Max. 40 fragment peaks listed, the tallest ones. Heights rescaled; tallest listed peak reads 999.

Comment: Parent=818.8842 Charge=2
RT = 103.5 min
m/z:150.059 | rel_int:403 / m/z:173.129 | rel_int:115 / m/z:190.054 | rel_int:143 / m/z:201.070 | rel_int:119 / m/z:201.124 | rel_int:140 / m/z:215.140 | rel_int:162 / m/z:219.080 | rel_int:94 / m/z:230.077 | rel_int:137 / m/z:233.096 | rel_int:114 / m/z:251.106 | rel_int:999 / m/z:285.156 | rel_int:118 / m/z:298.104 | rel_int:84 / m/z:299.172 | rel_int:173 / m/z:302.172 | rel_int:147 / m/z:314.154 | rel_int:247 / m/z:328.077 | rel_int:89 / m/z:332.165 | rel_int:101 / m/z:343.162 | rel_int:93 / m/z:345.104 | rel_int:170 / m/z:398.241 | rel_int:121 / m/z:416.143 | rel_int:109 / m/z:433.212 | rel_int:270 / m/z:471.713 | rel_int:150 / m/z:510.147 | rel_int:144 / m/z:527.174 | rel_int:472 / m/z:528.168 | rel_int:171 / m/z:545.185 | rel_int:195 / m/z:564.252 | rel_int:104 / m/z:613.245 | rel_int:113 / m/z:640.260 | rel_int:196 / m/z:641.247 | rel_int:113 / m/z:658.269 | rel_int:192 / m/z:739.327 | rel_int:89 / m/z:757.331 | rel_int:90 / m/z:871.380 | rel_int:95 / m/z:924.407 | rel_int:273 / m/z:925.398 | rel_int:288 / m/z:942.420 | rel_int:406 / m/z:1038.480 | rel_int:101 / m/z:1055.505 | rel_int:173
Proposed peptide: EADNDIVNAIMSLTM
ID confidence: 99%
PTMs: none | Molecular formula: C67H113N17O26S2 | Calculated mass: 1635.7484 Da | Precursor error: +3.3 ppm | Explained intensity: 89% | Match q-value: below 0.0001 | Precursor neutral mass: 1635.754 Da | Order taken from the database: E1-D5, M11-L13
Matched peaks:
m/z:150.059 | rel_int:403 | annotation:y1 / m/z:173.129 | rel_int:115 | annotation:internal-SL-CO / m/z:190.054 | rel_int:143 | annotation:unassigned / m/z:201.070 | rel_int:119 | annotation:internal-MS-H2O / m/z:201.124 | rel_int:140 | annotation:internal-SL / m/z:215.140 | rel_int:162 | annotation:internal-LT / m/z:219.080 | rel_int:94 | annotation:internal-MS / m/z:230.077 | rel_int:137 | annotation:internal-DN / m/z:233.096 | rel_int:114 | annotation:y2-H2O / m/z:251.106 | rel_int:999 | annotation:y2 / m/z:285.156 | rel_int:118 | annotation:internal-VNA / m/z:298.104 | rel_int:84 | annotation:b3-H2O / m/z:299.172 | rel_int:173 | annotation:internal-NAI / m/z:302.172 | rel_int:147 | annotation:internal-SLT / m/z:314.154 | rel_int:247 | annotation:internal-IMS-H2O / m/z:328.077 | rel_int:89 | annotation:unassigned / m/z:332.165 | rel_int:101 | annotation:internal-IMS / m/z:343.162 | rel_int:93 | annotation:internal-NDI / m/z:345.104 | rel_int:170 | annotation:internal-DND / m/z:398.241 | rel_int:121 | annotation:internal-IVNA / m/z:416.143 | rel_int:109 | annotation:internal-ADND / m/z:433.212 | rel_int:270 | annotation:y4-H2O / m/z:471.713 | rel_int:150 | annotation:unassigned / m/z:510.147 | rel_int:144 | annotation:unassigned / m/z:527.174 | rel_int:472 | annotation:b5-H2O / m/z:528.168 | rel_int:171 | annotation:unassigned / m/z:545.185 | rel_int:195 | annotation:b5 / m/z:564.252 | rel_int:104 | annotation:y5-H2O / m/z:613.245 | rel_int:113 | annotation:unassigned / m/z:640.260 | rel_int:196 | annotation:b6-H2O / m/z:641.247 | rel_int:113 | annotation:b6-NH3 / m/z:658.269 | rel_int:192 | annotation:b6 / m/z:739.327 | rel_int:89 | annotation:b7-H2O / m/z:757.331 | rel_int:90 | annotation:b7 / m/z:871.380 | rel_int:95 | annotation:b8 / m/z:924.407 | rel_int:273 | annotation:b9-H2O / m/z:925.398 | rel_int:288 | annotation:b9-NH3 / m/z:942.420 | rel_int:406 | annotation:b9 / m/z:1038.480 | rel_int:101 | annotation:b10-NH3 / m/z:1055.505 | rel_int:173 | annotation:b10

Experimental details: Proteolysis: trypsin. Which fragmentation method? HCD.